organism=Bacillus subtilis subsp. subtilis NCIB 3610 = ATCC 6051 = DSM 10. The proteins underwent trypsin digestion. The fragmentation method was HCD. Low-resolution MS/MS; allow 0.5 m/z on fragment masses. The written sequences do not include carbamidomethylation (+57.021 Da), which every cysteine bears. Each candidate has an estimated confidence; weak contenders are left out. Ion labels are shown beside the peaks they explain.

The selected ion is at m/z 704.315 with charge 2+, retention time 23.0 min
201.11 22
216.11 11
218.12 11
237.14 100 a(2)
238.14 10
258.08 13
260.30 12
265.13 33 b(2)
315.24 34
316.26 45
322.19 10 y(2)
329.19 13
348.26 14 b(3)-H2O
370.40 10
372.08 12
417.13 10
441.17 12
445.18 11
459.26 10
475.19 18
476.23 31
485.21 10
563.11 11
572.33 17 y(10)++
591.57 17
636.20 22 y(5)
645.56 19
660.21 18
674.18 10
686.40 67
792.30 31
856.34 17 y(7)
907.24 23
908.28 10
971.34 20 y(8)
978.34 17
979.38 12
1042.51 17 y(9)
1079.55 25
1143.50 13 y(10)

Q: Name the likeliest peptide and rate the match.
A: TYTADGYSQVM[+15.9949]R [confident, 99%]